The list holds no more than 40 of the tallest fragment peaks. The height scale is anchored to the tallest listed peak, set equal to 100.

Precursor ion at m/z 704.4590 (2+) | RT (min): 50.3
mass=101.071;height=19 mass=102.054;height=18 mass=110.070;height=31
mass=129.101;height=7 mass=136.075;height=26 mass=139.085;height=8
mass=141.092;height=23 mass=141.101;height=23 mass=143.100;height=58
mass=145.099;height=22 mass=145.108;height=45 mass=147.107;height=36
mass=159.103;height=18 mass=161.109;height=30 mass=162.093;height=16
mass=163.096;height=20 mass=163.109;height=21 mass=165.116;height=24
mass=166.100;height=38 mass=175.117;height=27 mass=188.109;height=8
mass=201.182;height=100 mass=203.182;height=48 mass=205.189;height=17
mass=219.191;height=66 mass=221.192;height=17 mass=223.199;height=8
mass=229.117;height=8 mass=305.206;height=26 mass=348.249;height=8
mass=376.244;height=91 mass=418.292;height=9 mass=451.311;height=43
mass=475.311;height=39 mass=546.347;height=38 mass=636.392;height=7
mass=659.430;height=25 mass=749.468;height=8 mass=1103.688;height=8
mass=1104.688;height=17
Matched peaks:
| m/z | ion |
|---|---|
| 451.311 | y1 |
| 636.392 | y3 |
| 749.468 | y4 |
| 376.244 | b1 |
| 475.311 | b2 |
| 546.347 | b3 |
| 659.430 | b4 |
| 348.249 | a1 |
| 305.206 | tag ion |
Potential peptides:
#1 [iTRAQ8plex]-AVALLNAK[iTRAQ8plex] (almost certain, 99%)
Chemical formula: C50[13C]14H114N16[15N]2O16 | Theoretical neutral mass: 1406.9071 Da | Mass error: -2.6 ppm | Bond coverage: 6 of 7 | Protein: IP17216p (RpL23a, A1A6X4) | Position in protein: 128-135

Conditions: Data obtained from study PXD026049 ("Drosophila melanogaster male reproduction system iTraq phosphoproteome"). This one is from Drosophila melanogaster. Conditions of this sample: material: male reproductive system (testis, accessory gland, ejaculatory duct, ejaculatory bulb); extract: TiO2 phosphopeptide enrichment; mixed conditions: Wolbachia wMel-infected and uninfected males, 3 replicates each. The digesting enzyme was trypsin. The spectra come from Q Exactive HF, and fragmentation was by HCD.